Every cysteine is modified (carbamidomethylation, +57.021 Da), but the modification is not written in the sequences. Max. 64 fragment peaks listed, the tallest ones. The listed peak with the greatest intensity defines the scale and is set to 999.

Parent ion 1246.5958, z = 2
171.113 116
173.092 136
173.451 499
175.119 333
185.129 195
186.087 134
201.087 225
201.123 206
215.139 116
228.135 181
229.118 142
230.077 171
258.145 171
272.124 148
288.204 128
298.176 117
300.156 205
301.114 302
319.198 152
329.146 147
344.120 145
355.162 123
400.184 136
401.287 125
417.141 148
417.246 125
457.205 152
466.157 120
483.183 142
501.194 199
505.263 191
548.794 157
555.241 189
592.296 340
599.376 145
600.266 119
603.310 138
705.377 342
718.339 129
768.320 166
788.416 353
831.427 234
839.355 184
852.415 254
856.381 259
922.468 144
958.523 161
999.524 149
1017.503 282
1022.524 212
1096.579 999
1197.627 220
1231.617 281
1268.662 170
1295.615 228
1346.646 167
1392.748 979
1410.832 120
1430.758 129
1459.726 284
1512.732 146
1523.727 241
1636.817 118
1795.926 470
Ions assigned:
  319.198 y3 +TAK
  505.263 y5 +GE
  592.296 y6 +S
  705.377 y7 +L
  852.415 y8 +M[Oxidation]
  1022.524 y10 +AV
  1295.615 y13 +GTD
  1523.727 y15 +LD
  1636.817 y16 +I
  201.087 b2 +AE
  272.124 b3 +A
  501.194 b5 +ND
  600.266 b6 +V
  856.381 b9 +ANA
  201.123 y2-NH3
  788.416 y8-CH4SO
  958.523 y10-CH4SO
  1231.617 y13-CH4SO
  1346.646 y14-CH4SO
  1459.726 y15-CH4SO
  483.183 b5-H2O
  768.320 b8-NH3
  839.355 b9-NH3
  173.092 a2
  258.145 int LSG
  301.114 int AND
  329.146 int NDV
  400.184 int ANDV
Call: AEANDVANAILDGTDAVM[Oxidation]LSGETAK (confidence 50%); or AEANDVANAIIDGTDAVM[Oxidation]LSGETAK (confidence 50%)
Precursor neutral mass: 2491.177 Da

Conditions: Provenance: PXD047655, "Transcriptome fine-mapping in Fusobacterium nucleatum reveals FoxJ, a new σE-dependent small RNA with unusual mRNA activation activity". Material from Fusobacterium nucleatum subsp. nucleatum ATCC 23726 was analysed. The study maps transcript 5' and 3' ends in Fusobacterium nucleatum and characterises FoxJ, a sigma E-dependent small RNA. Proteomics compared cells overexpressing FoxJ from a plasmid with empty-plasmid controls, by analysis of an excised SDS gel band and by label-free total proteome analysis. Sample conditions: strain: ATCC 23726; material: cells; genome: NZ_CP028109.1. The digest was prepared with trypsin. The spectra come from Orbitrap Fusion, and fragmentation was by HCD.